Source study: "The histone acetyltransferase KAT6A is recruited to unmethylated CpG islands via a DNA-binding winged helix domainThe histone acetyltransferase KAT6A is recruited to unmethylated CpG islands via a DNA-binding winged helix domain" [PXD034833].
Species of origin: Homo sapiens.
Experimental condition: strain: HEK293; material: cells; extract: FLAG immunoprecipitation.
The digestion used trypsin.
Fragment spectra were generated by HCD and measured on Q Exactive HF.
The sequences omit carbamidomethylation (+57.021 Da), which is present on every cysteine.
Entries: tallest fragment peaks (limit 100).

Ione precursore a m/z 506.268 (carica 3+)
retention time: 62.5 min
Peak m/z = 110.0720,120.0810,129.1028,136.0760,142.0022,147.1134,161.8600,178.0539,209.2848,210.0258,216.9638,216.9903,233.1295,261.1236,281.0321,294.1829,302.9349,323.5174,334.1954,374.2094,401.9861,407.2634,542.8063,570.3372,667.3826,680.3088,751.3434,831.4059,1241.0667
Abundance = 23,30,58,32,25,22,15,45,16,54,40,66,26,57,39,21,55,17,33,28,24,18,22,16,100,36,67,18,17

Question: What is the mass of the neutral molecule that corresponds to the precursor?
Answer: 1515.782 Da = 3 × (m/z − 1.00728).

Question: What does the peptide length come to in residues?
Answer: The peptide is 12 residues long.

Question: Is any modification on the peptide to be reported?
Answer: No, nothing to report.

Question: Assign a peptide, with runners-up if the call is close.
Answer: KIYCDAVPYLFK
Certainty: confident, 99%

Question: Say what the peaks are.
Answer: 120.0810 [Imm-F] | 129.1028 [y1-H2O] | 136.0760 [Imm-Y] | 147.1134 [y1] | 294.1829 [y2] | 334.1954 [y5++] | 374.2094 [PYL internal] | 407.2634 [y3] | 570.3372 [y4] | 667.3826 [y5] | 680.3088 [b5] | 751.3434 [b6]

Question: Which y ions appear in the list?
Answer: y1, y2, y3, y4 and y5.